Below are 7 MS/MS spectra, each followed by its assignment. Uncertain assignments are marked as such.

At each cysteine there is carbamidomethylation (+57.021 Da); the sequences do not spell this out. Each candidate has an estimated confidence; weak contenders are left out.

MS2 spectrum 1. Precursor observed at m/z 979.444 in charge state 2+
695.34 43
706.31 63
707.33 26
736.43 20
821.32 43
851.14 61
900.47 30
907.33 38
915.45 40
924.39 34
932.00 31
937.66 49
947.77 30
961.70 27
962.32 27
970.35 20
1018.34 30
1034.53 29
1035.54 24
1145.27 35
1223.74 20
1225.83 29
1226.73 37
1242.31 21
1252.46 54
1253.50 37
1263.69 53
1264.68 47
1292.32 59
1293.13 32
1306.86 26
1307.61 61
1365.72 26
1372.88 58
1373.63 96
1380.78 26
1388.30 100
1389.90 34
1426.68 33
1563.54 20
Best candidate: TGVHHYGGN(deam)NVDLGTACGK (95%)
Measured neutral mass: 1956.873 Da
Identified fragments:
695.34 43 b6
706.31 63 y7
707.33 26 y7 M+1
736.43 20 ?
821.32 43 y8
851.14 61 y16++
900.47 30 y17++
907.33 38 ?
915.45 40 ?
924.39 34 b9
932.00 31 ?
937.66 49 ?
947.77 30 ?
961.70 27 ?
962.32 27 ?
970.35 20 precursor-H2O++
1018.34 30 ?
1034.53 29 y10
1035.54 24 y10 M+1
1145.27 35 ?
1223.74 20 ?
1225.83 29 ?
1226.73 37 ?
1242.31 21 ?
1252.46 54 b12
1253.50 37 b12 M+1
1263.69 53 y13
1264.68 47 y13 M+1
1292.32 59 ?
1293.13 32 ?
1306.86 26 ?
1307.61 61 ?
1365.72 26 b13
1372.88 58 ?
1373.63 96 ?
1380.78 26 ?
1388.30 100 ?
1389.90 34 ?
1426.68 33 y14
1563.54 20 y15

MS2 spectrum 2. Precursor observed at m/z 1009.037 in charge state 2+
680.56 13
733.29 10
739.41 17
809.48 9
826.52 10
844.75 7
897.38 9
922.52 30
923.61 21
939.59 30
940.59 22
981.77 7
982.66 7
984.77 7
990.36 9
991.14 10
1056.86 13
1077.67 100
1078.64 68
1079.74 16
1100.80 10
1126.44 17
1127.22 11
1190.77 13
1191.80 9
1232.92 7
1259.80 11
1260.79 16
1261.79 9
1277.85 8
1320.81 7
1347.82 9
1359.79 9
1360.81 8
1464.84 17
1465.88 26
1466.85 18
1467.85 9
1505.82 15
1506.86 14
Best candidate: VANLLGEEIPQIYALCGR selected as M+1 (90%)
Measured neutral mass: 2016.059 Da (M+1 peak)
Identified fragments:
680.56 13 b7-NH3
733.29 10 ?
739.41 17 y6
809.48 9 b8-NH3
826.52 10 b8
844.75 7 ?
897.38 9 ?
922.52 30 b9-NH3
923.61 21 b9-NH3 M+1
939.59 30 b9
940.59 22 b9 M+1
981.77 7 ?
982.66 7 ?
984.77 7 ?
990.36 9 ?
991.14 10 ?
1056.86 13 ?
1077.67 100 y9
1078.64 68 y9 M+1
1079.74 16 ?
1100.80 10 ?
1126.44 17 ?
1127.22 11 ?
1190.77 13 y10
1191.80 9 y10 M+1
1232.92 7 ?
1259.80 11 b12-H2O
1260.79 16 b12-NH3
1261.79 9 b12-NH3 M+1
1277.85 8 b12
1320.81 7 ?
1347.82 9 ?
1359.79 9 ?
1360.81 8 ?
1464.84 17 ?
1465.88 26 ?
1466.85 18 ?
1467.85 9 ?
1505.82 15 y13
1506.86 14 y13 M+1

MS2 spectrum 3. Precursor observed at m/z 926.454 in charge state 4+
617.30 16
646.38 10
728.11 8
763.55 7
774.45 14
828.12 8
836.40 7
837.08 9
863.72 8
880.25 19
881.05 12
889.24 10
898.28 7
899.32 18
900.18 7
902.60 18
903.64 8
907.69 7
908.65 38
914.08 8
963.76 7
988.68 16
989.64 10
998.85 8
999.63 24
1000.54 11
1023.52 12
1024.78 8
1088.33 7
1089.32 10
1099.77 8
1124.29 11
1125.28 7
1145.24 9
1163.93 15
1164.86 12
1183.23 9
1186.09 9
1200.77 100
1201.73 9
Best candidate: KLTIAQQSASAAAAAAAEAAEAEAEGAEESGAGAGEEIAK selected as M+2 (90%)
Measured neutral mass: 3701.787 Da (M+2 peak)
Identified fragments:
617.30 16 ?
646.38 10 y6
728.11 8 b16++
763.55 7 b17++
774.45 14 y8
828.12 8 b18++
836.40 7 ?
837.08 9 ?
863.72 8 b19++
880.25 19 ?
881.05 12 ?
889.24 10 ?
898.28 7 ?
899.32 18 b20++
900.18 7 ?
902.60 18 y10
903.64 8 y10 M+1
907.69 7 ?
908.65 38 ?
914.08 8 ?
963.76 7 b21++
988.68 16 y21++
989.64 10 y11
998.85 8 ?
999.63 24 ?
1000.54 11 ?
1023.52 12 ?
1024.78 8 ?
1088.33 7 ?
1089.32 10 ?
1099.77 8 b11
1124.29 11 y24++
1125.28 7 ?
1145.24 9 ?
1163.93 15 b25++
1164.86 12 ?
1183.23 9 b26-H2O++
1186.09 9 ?
1200.77 100 ?
1201.73 9 ?

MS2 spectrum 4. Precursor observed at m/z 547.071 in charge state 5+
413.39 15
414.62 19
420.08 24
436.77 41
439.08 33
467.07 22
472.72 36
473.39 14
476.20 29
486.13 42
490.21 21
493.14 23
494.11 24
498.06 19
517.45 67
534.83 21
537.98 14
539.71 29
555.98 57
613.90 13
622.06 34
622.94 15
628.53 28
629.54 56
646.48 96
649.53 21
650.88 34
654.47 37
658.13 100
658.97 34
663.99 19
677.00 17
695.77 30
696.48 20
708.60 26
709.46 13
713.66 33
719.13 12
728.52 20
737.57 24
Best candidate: MPYAGRPPMAATATGFGEVHGKEQAR selected as M+1 (60%)
Measured neutral mass: 2730.319 Da (M+1 peak)
Identified fragments:
413.39 15 ?
414.62 19 ?
420.08 24 ?
436.77 41 ?
439.08 33 ?
467.07 22 ?
472.72 36 y13+++
473.39 14 ?
476.20 29 ?
486.13 42 ?
490.21 21 ?
493.14 23 ?
494.11 24 ?
498.06 19 ?
517.45 67 ?
534.83 21 ?
537.98 14 ?
539.71 29 ?
555.98 57 ?
613.90 13 ?
622.06 34 ?
622.94 15 ?
628.53 28 ?
629.54 56 ?
646.48 96 ?
649.53 21 ?
650.88 34 ?
654.47 37 ?
658.13 100 ?
658.97 34 ?
663.99 19 ?
677.00 17 ?
695.77 30 ?
696.48 20 ?
708.60 26 y13++
709.46 13 ?
713.66 33 ?
719.13 12 ?
728.52 20 ?
737.57 24 b15++

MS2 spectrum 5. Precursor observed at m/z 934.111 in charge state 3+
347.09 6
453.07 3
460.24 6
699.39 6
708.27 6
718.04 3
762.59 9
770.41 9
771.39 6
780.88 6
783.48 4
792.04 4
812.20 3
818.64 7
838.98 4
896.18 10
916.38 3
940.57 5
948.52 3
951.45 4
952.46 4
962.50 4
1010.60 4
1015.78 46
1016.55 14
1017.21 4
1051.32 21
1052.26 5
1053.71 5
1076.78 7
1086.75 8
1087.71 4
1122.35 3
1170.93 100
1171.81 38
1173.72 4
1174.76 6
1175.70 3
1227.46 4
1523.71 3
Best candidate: CGELPAAAPAAPAVPEGGEGAGGGSGGHGGGVK selected as M+1 (90%)
Measured neutral mass: 2799.311 Da (M+1 peak)
Identified fragments:
347.09 6 b3
453.07 3 ?
460.24 6 b4
699.39 6 b7
708.27 6 ?
718.04 3 ?
762.59 9 y19++
770.41 9 b8
771.39 6 ?
780.88 6 ?
783.48 4 ?
792.04 4 ?
812.20 3 ?
818.64 7 y30+++
838.98 4 ?
896.18 10 y22++
916.38 3 ?
940.57 5 ?
948.52 3 ?
951.45 4 ?
952.46 4 ?
962.50 4 ?
1010.60 4 ?
1015.78 46 y25++
1016.55 14 ?
1017.21 4 ?
1051.32 21 y26++
1052.26 5 ?
1053.71 5 ?
1076.78 7 ?
1086.75 8 y27++
1087.71 4 ?
1122.35 3 y28++
1170.93 100 y29++
1171.81 38 ?
1173.72 4 ?
1174.76 6 ?
1175.70 3 ?
1227.46 4 y30++
1523.71 3 y19

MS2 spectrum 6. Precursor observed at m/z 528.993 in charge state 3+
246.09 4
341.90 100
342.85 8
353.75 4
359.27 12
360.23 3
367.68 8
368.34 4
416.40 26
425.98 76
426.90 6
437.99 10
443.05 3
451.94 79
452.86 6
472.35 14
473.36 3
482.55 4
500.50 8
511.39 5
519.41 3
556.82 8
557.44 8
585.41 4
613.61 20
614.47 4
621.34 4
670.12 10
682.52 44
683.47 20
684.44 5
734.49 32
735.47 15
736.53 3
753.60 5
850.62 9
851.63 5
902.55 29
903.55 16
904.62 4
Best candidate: GLHLAELPAPLLLAR selected as M+1 (99%)
Measured neutral mass: 1583.957 Da (M+1 peak)
Identified fragments:
246.09 4 y2
341.90 100 y6++
342.85 8 ?
353.75 4 ?
359.27 12 y3
360.23 3 y3 M+1
367.68 8 b7++
368.34 4 ?
416.40 26 b8++
425.98 76 y8++
426.90 6 ?
437.99 10 ?
443.05 3 ?
451.94 79 b9++
452.86 6 ?
472.35 14 y4
473.36 3 y4 M+1
482.55 4 y9++
500.50 8 b10++
511.39 5 ?
519.41 3 ?
556.82 8 b11++
557.44 8 ?
585.41 4 y5
613.61 20 b12++
614.47 4 ?
621.34 4 b6
670.12 10 b13++
682.52 44 y6
683.47 20 y6 M+1
684.44 5 ?
734.49 32 b7
735.47 15 b7 M+1
736.53 3 ?
753.60 5 y7
850.62 9 y8
851.63 5 y8 M+1
902.55 29 b9
903.55 16 b9 M+1
904.62 4 ?

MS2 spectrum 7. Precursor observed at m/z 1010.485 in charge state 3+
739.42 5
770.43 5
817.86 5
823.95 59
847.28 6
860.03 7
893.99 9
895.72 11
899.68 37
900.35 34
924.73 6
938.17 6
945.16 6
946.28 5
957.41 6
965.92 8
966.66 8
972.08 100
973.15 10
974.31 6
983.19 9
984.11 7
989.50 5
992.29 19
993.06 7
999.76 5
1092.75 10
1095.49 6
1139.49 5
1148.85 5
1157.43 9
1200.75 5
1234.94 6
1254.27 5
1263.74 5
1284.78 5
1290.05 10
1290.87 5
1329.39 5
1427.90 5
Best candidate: DTDLDREFFVGNWNQSGFLAEGRPTR selected as M+2 (60%)
Measured neutral mass: 3028.433 Da (M+2 peak)
Identified fragments:
739.42 5 ?
770.43 5 ?
817.86 5 ?
823.95 59 ?
847.28 6 ?
860.03 7 ?
893.99 9 ?
895.72 11 y16++
899.68 37 y8 or y23+++
900.35 34 ?
924.73 6 ?
938.17 6 ?
945.16 6 y17++
946.28 5 ?
957.41 6 ?
965.92 8 y25-H2O+++ or y25-NH3+++
966.66 8 ?
972.08 100 ?
973.15 10 ?
974.31 6 ?
983.19 9 ?
984.11 7 ?
989.50 5 ?
992.29 19 b8
993.06 7 ?
999.76 5 ?
1092.75 10 ?
1095.49 6 ?
1139.49 5 b9
1148.85 5 ?
1157.43 9 b20++
1200.75 5 ?
1234.94 6 ?
1254.27 5 ?
1263.74 5 ?
1284.78 5 ?
1290.05 10 ?
1290.87 5 ?
1329.39 5 ?
1427.90 5 ?

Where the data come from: The material is from Chlamydomonas reinhardtii. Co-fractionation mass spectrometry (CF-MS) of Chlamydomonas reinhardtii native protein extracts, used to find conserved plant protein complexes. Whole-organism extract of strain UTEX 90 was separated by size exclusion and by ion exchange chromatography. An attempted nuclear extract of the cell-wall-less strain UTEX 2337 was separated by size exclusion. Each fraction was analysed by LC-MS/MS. Native lysis (liquid N2 grinding, freeze-thaw, NP40 buffer, sonication) or CelLytic PN nuclear extraction; SEC (BioSep-SEC-s4000) or mixed-bed ion exchange (PolyWAX-PolyWAX-PolyCAT); trypsin digestion (SP3 or in solution); C18 desalting; 75 min topspeed CID LC-MS/MS on Orbitrap Fusion or Fusion Lumos. Proteins were digested with trypsin. Fragment tolerance: 0.5 m/z.